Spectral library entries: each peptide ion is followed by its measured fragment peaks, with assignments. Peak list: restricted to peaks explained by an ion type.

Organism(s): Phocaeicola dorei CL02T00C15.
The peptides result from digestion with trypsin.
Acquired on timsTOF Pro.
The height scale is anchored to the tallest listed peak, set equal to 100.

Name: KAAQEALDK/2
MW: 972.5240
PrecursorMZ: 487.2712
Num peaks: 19
262.140 11 y2
329.146 17 int. AQE
375.225 15 y3
400.184 19 int. AAQE
429.198 7 int. EALD
442.228 6 int. QEAL
446.261 13 y4
478.261 11 prec-H2O^2+
478.756 56 prec-NH3^2+
575.302 33 y5
582.288 15 b6-NH3
599.314 25 b6
684.405 16 a7
695.373 6 b7-NH3
703.362 13 y6
712.399 27 b7
774.399 63 y7
827.423 28 b8
845.436 100 y8
Confidence in the match: 99%

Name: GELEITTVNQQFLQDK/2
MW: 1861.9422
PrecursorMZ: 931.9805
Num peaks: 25
300.155 28 b3
401.202 19 a4
429.200 58 b4
503.282 37 y4
514.285 35 a5
524.271 20 b5-H2O
542.278 100 b5
633.333 28 y5-NH3
643.326 37 b6
650.354 38 y5
726.364 49 b7-H2O
744.375 20 b7
761.381 21 y6-NH3
773.408 16 y13-H2O^2+
778.401 28 y6
825.447 63 b8-H2O
838.944 28 y14^2+
843.454 17 b8
906.471 19 y7
922.956 34 prec-H2O^2+
957.484 16 b9
1020.510 56 y8
1220.639 20 y10
1321.682 19 y11
1322.674 20 y11 isotope
Confidence in the match: 99%

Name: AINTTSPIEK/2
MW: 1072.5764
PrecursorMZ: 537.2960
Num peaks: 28
216.098 3 int. NT
258.143 3 y2-H2O
276.155 7 y2
299.169 3 b3
340.185 5 int. PIE
382.210 3 b4-H2O
389.235 2 y3
400.218 6 b4
436.228 15 y8-H2O^2+
436.724 13 y8-NH3^2+
445.231 4 y8^2+
483.254 3 b5-H2O
486.292 50 y4
492.776 5 y9-H2O^2+
493.272 6 y9-NH3^2+
501.774 3 y9^2+
528.291 3 prec-H2O^2+
528.783 9 prec-NH3^2+
555.319 2 y5-H2O
570.285 3 b6-H2O
573.323 34 y5
656.361 5 y6-H2O
674.372 59 y6
757.411 3 y7-H2O
775.419 40 y7
871.450 12 y8-H2O
872.435 23 y8-NH3
889.464 100 y8
Confidence in the match: 99%

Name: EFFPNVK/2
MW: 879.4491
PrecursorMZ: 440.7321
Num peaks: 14
212.104 4 int. PN
229.143 2 y4^2+
245.130 2 int. FP
246.182 3 y2
249.125 9 a2
311.171 14 int. PNV
343.201 1 y3-NH3
359.169 3 int. FPN
360.225 18 y3
457.276 100 y4
587.330 2 y5-NH3
604.344 57 y5
635.277 2 b5
751.410 4 y6
Confidence in the match: 98%

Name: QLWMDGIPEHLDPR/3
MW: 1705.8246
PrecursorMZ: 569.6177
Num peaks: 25
255.143 7 y2-NH3
272.172 100 y2
304.096 7 int. MDG
366.178 14 int. HLD
397.209 6 int. GIPE
410.223 5 b3-H2O
411.202 14 b3-NH3
428.230 6 b3
432.224 11 y7^2+
477.248 6 int. IPEH
490.173 17 int. WMDG
500.280 10 y4
517.278 7 y9^2+
563.615 8 prec-H2O^3+
574.788 15 y10^2+
592.274 77 int. PEHLD
595.282 10 b10-H2O^2+
637.344 7 y5
640.314 17 y11^2+
709.331 27 b12-H2O^2+
714.293 8 b6-NH3
733.347 9 y12^2+
766.389 11 y6
863.437 65 y7
1148.569 5 y10
Confidence in the match: 99%

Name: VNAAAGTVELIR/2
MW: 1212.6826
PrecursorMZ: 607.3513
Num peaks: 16
214.118 12 b2
285.156 37 b3
328.161 9 int. NAAA
339.166 17 b4-NH3
356.191 13 b4
410.203 10 b5-NH3
427.228 19 b5
530.326 16 y4
598.825 8 prec-NH3^2+
629.391 9 y5
730.441 13 y6
769.447 12 y7-H2O
787.465 100 y7
858.502 78 y8
929.542 41 y9
1000.577 36 y10
Confidence in the match: 98%